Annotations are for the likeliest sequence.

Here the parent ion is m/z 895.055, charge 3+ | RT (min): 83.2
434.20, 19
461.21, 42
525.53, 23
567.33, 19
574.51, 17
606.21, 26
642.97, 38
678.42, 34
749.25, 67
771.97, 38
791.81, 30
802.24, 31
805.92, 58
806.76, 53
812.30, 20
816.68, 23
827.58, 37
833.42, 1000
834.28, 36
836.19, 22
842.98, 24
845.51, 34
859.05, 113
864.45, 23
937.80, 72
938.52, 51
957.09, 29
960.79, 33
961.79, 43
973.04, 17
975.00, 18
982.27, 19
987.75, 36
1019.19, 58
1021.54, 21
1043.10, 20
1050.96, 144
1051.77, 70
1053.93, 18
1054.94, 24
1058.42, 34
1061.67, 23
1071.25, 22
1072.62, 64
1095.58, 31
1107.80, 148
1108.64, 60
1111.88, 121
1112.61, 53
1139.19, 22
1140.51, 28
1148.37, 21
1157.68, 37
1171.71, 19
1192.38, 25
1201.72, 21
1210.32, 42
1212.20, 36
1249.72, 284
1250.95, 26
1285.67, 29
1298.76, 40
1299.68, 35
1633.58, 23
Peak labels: 1111.88 (b20++) | 749.25 (y13++) | 461.21 (y4) | 1285.67 (b12) | 1633.58 (b15)
Likeliest peptide: C(pyrocam)HEGYSLLADGVSC(cam)TPTVEYPC(cam)GK
P(correct): 0.35
Precursor neutral mass: 2682.143 Da

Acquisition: Sample from Homo sapiens. Experimental condition: material: blood plasma, immunodepleted of 14 abundant proteins. Proteins were digested with trypsin. Mass spectrometer: LTQ Orbitrap Elite. Fragmentation method: CID. Fragment tolerance: 0.5 m/z.